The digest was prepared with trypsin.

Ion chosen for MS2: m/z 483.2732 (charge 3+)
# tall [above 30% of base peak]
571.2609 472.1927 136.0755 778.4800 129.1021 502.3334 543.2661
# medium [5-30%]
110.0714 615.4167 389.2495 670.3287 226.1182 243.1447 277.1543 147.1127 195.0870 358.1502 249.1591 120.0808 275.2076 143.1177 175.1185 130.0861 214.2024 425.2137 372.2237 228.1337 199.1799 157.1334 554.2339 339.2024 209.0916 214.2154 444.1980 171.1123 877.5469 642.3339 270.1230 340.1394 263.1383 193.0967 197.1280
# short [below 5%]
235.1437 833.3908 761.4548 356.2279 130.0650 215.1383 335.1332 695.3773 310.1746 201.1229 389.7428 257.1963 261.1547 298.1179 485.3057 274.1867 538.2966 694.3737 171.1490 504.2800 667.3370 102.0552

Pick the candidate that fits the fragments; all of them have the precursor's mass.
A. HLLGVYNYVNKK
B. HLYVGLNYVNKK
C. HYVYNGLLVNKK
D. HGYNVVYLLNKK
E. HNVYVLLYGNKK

D

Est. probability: 99%
Annotation: 147.1127 = y1+, 275.2076 = y2+, 389.2495 = y3+, 502.3334 = y4+, 615.4167 = y5+, 778.4800 = y6+, 389.7428 = y6++, 877.5469 = y7+, 195.0870 = b2+, 358.1502 = b3+, 472.1927 = b4+, 571.2609 = b5+, 670.3287 = b6+, 833.3908 = b7+, 129.1021 = y1-H2O+, 130.0861 = y1-NH3+, 257.1963 = y2-H2O+, 372.2237 = y3-NH3+, 485.3057 = y4-NH3+, 761.4548 = y6-NH3+, 340.1394 = b3-H2O+, 554.2339 = b5-NH3+, 444.1980 = a4+, 543.2661 = a5+, 642.3339 = a6+, 228.1337 = int LN, 235.1437 = int VY-CO, 243.1447 = int NK, 249.1591 = int YL-CO, 263.1383 = int VY, 277.1543 = int YL, 335.1332 = int GYN, 356.2279 = int LNK, 504.2800 = int YLLN, 110.0714 = imm H, 136.0755 = imm Y